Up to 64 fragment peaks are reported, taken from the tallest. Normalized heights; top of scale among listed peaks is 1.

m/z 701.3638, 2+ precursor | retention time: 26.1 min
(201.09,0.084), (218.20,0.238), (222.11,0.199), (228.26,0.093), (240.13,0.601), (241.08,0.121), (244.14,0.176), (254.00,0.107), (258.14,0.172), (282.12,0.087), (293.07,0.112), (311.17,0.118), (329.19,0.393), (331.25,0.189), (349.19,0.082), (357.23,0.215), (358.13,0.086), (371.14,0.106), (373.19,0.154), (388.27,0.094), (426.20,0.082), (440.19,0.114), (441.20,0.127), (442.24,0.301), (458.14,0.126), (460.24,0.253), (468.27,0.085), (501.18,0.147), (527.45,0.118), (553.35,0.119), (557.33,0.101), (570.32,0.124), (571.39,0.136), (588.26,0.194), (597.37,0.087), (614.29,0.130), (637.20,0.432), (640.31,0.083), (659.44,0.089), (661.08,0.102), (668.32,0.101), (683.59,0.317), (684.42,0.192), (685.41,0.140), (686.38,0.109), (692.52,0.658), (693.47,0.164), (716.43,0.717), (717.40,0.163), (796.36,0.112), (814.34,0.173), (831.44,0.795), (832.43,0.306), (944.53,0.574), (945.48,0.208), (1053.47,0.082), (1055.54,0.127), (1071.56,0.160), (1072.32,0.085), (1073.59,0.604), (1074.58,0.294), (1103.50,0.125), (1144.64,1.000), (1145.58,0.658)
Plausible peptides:
- EKAELDGAQELAK (prob. 0.99)
PTMs: none; Elemental formula: C59H100N16O23
Fragment ions:
(201.09,0.084) y2-NH3, (218.20,0.238) y2, (222.11,0.199) ?, (228.26,0.093) ?, (240.13,0.601) b2-H2O, (241.08,0.121) ?, (244.14,0.176) ?, (254.00,0.107) ?, (258.14,0.172) b2, (282.12,0.087) ?, (293.07,0.112) ?, (311.17,0.118) b3-H2O, (329.19,0.393) b3, (331.25,0.189) y3, (349.19,0.082) ?, (357.23,0.215) ?, (358.13,0.086) ?, (371.14,0.106) ?, (373.19,0.154) ?, (388.27,0.094) ?, (426.20,0.082) ?, (440.19,0.114) b4-H2O, (441.20,0.127) b4-NH3, (442.24,0.301) y4-H2O, (458.14,0.126) b4, (460.24,0.253) y4, (468.27,0.085) ?, (501.18,0.147) ?, (527.45,0.118) ?, (553.35,0.119) b5-H2O, (557.33,0.101) ?, (570.32,0.124) y5-H2O, (571.39,0.136) b5, (588.26,0.194) y5, (597.37,0.087) ?, (614.29,0.130) ?, (637.20,0.432) y12 2+, (640.31,0.083) ?, (659.44,0.089) y6, (661.08,0.102) ?, (668.32,0.101) b6-H2O, (683.59,0.317) ?, (684.42,0.192) ?, (685.41,0.140) ?, (686.38,0.109) ?, (692.52,0.658) prec-H2O 2+, (693.47,0.164) ?, (716.43,0.717) y7, (717.40,0.163) y7 13C, (796.36,0.112) b8-H2O, (814.34,0.173) b8, (831.44,0.795) y8, (832.43,0.306) y8 13C, (944.53,0.574) y9, (945.48,0.208) y9 13C, (1053.47,0.082) b10-H2O, (1055.54,0.127) y10-H2O, (1071.56,0.160) b10, (1072.32,0.085) ?, (1073.59,0.604) y10, (1074.58,0.294) y10 13C, (1103.50,0.125) ?, (1144.64,1.000) y11, (1145.58,0.658) y11 13C

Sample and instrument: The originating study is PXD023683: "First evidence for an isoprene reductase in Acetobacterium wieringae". Experimental condition: organism: enrichment culture (Acetobacterium wieringae and Comamonas sp.); material: cells; medium: H2/bicarbonate minimal medium; treatment: no isoprene; time: 10 days. Proteins were cut into peptides with trypsin. The peptide ions were fragmented by HCD; the mass spectrometer was Orbitrap Fusion Lumos. MS2 resolution: low (0.5 m/z tolerance).